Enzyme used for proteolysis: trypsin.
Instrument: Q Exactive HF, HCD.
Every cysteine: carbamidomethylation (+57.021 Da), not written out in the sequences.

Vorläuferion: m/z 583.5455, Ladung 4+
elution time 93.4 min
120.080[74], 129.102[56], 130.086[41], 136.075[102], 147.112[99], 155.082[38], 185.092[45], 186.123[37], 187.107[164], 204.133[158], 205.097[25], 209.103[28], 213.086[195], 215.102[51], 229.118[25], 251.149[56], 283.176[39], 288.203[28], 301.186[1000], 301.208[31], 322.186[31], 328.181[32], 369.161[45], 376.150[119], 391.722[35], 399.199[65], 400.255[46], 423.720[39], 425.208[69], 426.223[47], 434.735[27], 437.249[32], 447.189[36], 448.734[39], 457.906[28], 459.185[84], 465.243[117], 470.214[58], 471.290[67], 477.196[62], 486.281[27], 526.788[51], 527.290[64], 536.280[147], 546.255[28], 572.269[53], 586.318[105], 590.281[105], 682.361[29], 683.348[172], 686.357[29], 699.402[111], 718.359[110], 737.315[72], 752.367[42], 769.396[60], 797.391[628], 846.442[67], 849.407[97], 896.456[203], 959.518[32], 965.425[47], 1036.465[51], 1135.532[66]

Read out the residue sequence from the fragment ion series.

Converting the precursor at m/z 583.5455 (4+) to neutral mass gives 2330.153 Da.

Stepping through the y ions from the C-terminus, beginning from water plus a proton (19.018):
y1 147.112: +128.094 = K
y2 204.133: +57.021 = G
y3 301.186: +97.053 = P
y4 400.255: +99.069 = V
y5 471.290: +71.035 = A
y6 586.318: +115.028 = D
y7 699.402: +113.084 = L/I
y8 846.442: +147.040 = M(+15.99)
y9 959.518: +113.076 = L/I
The whole peptide (MH+) lies 1371.64 above the last y ion, matching a gap of unknown composition

b ions read from the N-terminal end; the starting point is a proton (1.007):
b2 215.102: +214.095 = a gap, perhaps D + V
b3 328.181: +113.079 = L/I
b4 465.243: +137.062 = H
b5 536.280: +71.037 = A
b6 683.348: +147.068 = F
b7 797.391: +114.043 = N
b8 896.456: +99.065 = V

Given the precursor mass, the b ion at 896.456 and the y ion at 959.518 break bonds that are 476.19 apart: a gap of unknown composition

Putting the steps together: <214.095>LHAFNV<476.19>LM(+15.99)LDAVPGK. This is not a full sequence. Any L could be I.

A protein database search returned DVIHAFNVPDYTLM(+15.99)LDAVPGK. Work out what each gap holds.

214.095 Da is DV, whose residues add up to 214.095.
476.19 Da is PDYT, whose residues add up to 476.191.
Calculated mass 2330.162 Da; observed 2330.153 Da.

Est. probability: 0.99
Assigned peaks: 120.08 = imm. F, 129.10 = y1-H2O, 130.09 = y1-NH3, 136.08 = imm. Y, 147.11 = y1, 155.08 = internal-PG, 185.09 = internal-PD-CO, 186.12 = y2-H2O, 187.11 = a2, 204.13 = y2, 209.10 = internal-HA, 213.09 = internal-PD, 215.10 = b2, 229.12 = internal-LD, 251.15 = internal-IH, 283.18 = y3-H2O, 301.19 = y3, 322.19 = internal-IHA, 328.18 = b3, 376.15 = internal-PDY, 391.72 = y8-CH4SO(2+), 399.20 = b7(2+), 400.26 = y4, 423.72 = y8(2+), 437.25 = a4, 447.19 = internal-M(+15.99)LDA, 448.73 = b8(2+), 465.24 = b4, 470.21 = internal-HAFN, 471.29 = y5, 477.20 = internal-PDYT, 536.28 = b5, 546.26 = b10-NH3(2+), 586.32 = y6, 590.28 = internal-PDYTL, 683.35 = b6, 686.36 = y13-CH4SO(2+), 699.40 = y7, 718.36 = y13(2+), 737.32 = internal-PDYTLM(+15.99), 769.40 = a7, 797.39 = b7, 846.44 = y8, 896.46 = b8, 959.52 = y9